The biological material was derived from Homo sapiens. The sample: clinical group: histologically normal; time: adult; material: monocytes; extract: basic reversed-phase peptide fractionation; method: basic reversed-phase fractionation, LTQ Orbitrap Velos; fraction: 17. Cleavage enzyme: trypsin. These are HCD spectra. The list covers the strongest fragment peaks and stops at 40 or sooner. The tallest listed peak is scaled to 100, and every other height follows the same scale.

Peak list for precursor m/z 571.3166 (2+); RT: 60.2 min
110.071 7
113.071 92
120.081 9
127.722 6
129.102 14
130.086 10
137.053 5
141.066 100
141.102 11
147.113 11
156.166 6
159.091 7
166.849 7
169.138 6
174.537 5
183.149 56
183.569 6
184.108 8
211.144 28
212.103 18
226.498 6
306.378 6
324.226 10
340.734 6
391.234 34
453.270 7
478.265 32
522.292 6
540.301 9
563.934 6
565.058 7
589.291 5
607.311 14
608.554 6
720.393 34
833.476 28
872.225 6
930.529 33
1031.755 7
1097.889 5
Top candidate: (carb)-PAPLLESPFK, secure
Mods: carbamylation on the N-terminus; Elemental formula: C54H84N12O15; Error: +0.6 ppm; Bond coverage: 8 of 9; Protein: AP-3 complex subunit beta-1 (AP3B1, O00203); Position in protein: 603-612; Order taken from the database: P8-F9
Peaks accounted for:
141.066,b1
113.071,a1
183.149,PL-CO internal
720.393,y6
391.234,y3
930.529,y8
478.265,y4
211.144,PL internal
833.476,y7
212.103,b2
129.102,y1-H2O
607.311,y5
147.113,y1
130.086,y1-NH3
324.226,PLL internal
120.081,immonium F
540.301,PLLES internal
184.108,a2
453.270,PLLE internal